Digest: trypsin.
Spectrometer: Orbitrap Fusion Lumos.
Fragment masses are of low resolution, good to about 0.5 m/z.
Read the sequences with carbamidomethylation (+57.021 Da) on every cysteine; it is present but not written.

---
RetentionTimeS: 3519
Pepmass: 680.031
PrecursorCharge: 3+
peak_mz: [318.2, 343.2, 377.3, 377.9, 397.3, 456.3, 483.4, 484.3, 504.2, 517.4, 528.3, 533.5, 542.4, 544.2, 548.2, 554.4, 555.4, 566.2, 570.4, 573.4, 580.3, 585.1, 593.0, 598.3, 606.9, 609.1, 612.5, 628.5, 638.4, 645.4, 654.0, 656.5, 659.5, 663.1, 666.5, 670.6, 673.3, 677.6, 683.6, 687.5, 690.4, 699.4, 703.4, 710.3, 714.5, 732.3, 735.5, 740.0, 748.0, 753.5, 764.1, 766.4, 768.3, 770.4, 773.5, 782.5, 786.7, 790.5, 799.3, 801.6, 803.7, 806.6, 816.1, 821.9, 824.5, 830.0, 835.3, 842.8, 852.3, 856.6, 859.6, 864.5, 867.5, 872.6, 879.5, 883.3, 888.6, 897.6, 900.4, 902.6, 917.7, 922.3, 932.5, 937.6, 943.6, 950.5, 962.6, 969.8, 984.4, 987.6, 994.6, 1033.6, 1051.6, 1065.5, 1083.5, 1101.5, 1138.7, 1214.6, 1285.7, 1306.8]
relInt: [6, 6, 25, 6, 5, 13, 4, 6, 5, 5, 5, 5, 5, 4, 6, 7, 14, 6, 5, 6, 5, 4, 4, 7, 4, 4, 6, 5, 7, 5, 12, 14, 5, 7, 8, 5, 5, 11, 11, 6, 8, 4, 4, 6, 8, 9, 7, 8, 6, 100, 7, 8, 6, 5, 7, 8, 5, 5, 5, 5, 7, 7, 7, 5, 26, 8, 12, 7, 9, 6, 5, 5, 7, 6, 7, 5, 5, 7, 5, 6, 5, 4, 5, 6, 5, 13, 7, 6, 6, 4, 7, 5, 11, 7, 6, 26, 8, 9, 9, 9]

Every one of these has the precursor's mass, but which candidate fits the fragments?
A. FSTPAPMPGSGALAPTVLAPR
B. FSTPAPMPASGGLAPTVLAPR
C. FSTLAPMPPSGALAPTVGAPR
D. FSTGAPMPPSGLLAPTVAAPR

Select B (FSTPAPMPASGGLAPTVLAPR). Ion matches (b and y): 21 for A, 24 for B, 6 for C and 6 for D.

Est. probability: 99%
Ion assignments:
m/z 753.5: y7
m/z 1101.5: b12
m/z 824.5: y8
m/z 377.3: y7++
m/z 555.4: y5
m/z 656.5: y6
m/z 456.3: y4
m/z 654.0: y14++
m/z 1051.6: y11
m/z 1214.6: b13
m/z 852.3: y18++
m/z 732.3: b7
m/z 1285.7: b14
m/z 1306.8: y14
m/z 1138.7: y12
m/z 994.6: y10
m/z 735.5: y7-H2O
m/z 1083.5: b12-H2O
m/z 343.2: y3
m/z 937.6: y9
m/z 318.2: b3-H2O
m/z 504.2: b5
m/z 900.4: b9